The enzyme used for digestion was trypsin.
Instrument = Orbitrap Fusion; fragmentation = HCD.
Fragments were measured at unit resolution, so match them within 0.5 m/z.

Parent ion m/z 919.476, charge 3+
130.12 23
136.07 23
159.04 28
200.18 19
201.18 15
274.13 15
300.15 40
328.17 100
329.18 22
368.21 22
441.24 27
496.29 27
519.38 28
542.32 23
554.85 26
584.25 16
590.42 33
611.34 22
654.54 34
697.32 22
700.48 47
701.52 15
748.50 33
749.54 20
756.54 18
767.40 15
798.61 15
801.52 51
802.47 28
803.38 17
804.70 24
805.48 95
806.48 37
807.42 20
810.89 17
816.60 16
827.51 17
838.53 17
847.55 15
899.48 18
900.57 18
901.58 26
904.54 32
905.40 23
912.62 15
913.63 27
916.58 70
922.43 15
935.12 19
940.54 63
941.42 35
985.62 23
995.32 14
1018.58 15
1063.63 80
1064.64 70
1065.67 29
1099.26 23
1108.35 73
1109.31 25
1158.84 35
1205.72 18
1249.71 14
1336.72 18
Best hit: IGHFELNEPAAQISWFDTPLTLTR, probability 99%
Calculated mass: 2755.3970 Da
Matched intensity: 37%
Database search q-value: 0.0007
Precursor neutral mass: 2755.406 Da
Order taken from the database: I1-E5, N7-E8, P19-R24
Matched peaks:
700.48 → y6
801.52 → y7
916.58 → y8
1063.63 → y9
1249.71 → y10
1336.72 → y11
584.25 → b5
697.32 → b6
940.54 → b8
519.38 → b9 2+
554.85 → b10 2+
590.42 → b11 2+
654.54 → b12 2+
847.55 → b15 2+
899.48 → y8-NH3
922.43 → b8-H2O
838.53 → b15-H2O 2+
913.63 → parent-H2O 3+
159.04 → immonium W
701.52 → y6 M+1
802.47 → y7 M+1
941.42 → b8 M+1